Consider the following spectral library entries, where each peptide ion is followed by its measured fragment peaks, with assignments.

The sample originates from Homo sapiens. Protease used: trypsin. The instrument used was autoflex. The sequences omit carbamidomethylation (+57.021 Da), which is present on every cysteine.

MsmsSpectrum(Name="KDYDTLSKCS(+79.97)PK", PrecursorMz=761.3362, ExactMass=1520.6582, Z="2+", mz=[244.163,265.056,340.133,365.185,389.191,402.193,407.188,433.268,474.216,493.292,506.190,522.217,524.765,571.192,586.273,591.261,608.254,610.290,616.804,623.267,639.771,645.327,648.296,649.810,650.320,658.821,659.343,666.845,667.342,690.826,697.288,703.343,703.381,703.842,704.327,704.833,708.352,712.346,713.873,721.347,722.857,736.339,736.358,737.349,752.327,752.823,754.824,758.283,763.361,763.379,786.317,801.421,823.362,849.405,902.412,951.467,1000.444,1000.464,1003.491,1017.487,1115.467,1116.488,1180.512,1278.539], ab=[103,35,36,29,39,32,33,32,40,34,34,92,39,79,29,29,50,47,30,102,118,71,64,30,39,34,41,210,273,56,242,42,30,119,39,42,81,1000,65,124,37,41,65,58,166,298,30,33,53,41,184,44,36,30,30,74,59,43,33,29,37,35,56,38], ann=["y2","int. S(+79.97)P","","","","","b3","","","","","b4","","y4","","","","","","b5","y10(2+)","","y11-98(2+)","","","","","","","","y11(2+)","","","","","","a6","p-98(2+)","","","","","b6","","p-18(2+)","p-17(2+)","","","","","y6","y7-98","b7","","","b8","y8","","","y9-98","y9","","b10-98","y10"])
How sure: confident

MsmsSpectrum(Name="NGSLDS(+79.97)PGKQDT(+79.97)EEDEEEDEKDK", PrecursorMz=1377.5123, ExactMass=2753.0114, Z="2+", mz=[205.088,240.133,366.141,372.185,390.241,438.102,487.214,519.281,526.255,556.238,616.295,634.311,654.202,763.348,839.424,892.397,902.459,939.409,945.390,965.486,1001.927,1003.391,1021.426,1050.885,1050.901,1052.481,1077.430,1085.415,1085.922,1102.058,1126.393,1135.396,1148.966,1151.973,1158.365,1194.494,1199.974,1207.945,1238.446,1242.897,1244.516,1266.827,1268.479,1268.720,1279.532,1280.052,1292.965,1296.445,1304.465,1313.519,1318.533,1320.005,1320.051,1320.086,1328.520,1329.693,1337.540,1338.509,1348.838,1360.497,1361.516,1368.481,1369.006,1637.612], ab=[68,55,67,61,83,70,58,57,56,64,106,49,104,108,78,89,70,51,90,54,50,52,135,54,83,81,51,96,233,67,77,66,56,72,48,93,54,50,90,53,50,57,49,65,181,68,59,71,169,62,81,248,50,93,1000,59,55,53,53,72,75,55,220,55], ann=["","","","b4","y3","","b5","y4","","b6-98","y5-18","y5","b6","y6","","y7","","","","","y17-98(2+)","","y8","","y17(2+)","","","y18-98(2+)","y18-98(2+) iso1","","","","","","","","","","b21-17(2+)","","","","","","","","","","b22(2+)","","","","","","p-98(2+)","","","","","b12","","p-18(2+)","p-17(2+)",""])
How sure: confident

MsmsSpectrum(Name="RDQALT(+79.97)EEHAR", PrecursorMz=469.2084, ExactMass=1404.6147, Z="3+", mz=[232.126,241.079,247.623,259.085,327.197,363.177,366.185,372.195,376.183,380.215,381.699,383.211,384.707,385.203,400.195,419.699,421.601,430.546,430.556,432.188,436.552,437.145,443.232,454.210,464.737,471.228,473.238,478.204,479.186,481.278,482.201,488.254,512.248,512.260,513.253,517.756,538.229,553.771,556.316,557.312,557.944,561.239,561.303,564.308,579.250,582.314,584.313,623.285,641.297,645.261,667.355,668.282,678.249,680.302,681.296,681.317,688.320,724.334,774.314,796.381,813.406,837.417,897.435,925.434], ab=[59,70,45,61,99,44,87,49,56,72,45,160,156,186,217,69,66,89,46,56,1000,55,217,54,57,713,45,56,60,68,125,83,68,47,107,97,46,48,149,107,51,57,70,52,463,62,215,163,410,45,129,47,46,163,108,69,47,898,51,83,44,103,67,58], ann=["","","y4-18(2+)","","","","y3-17","a3","","","","y3","","","b3","","","","","","p-98(3+)","","a4","b4-17","","b4","","","","","","","","y4","","","","","a5","","","","","","","","b5","y5-18","y5","","b6-98","","","","","","","y6-98","","b7-98","","y7-98","","b8-98"])
How sure: confident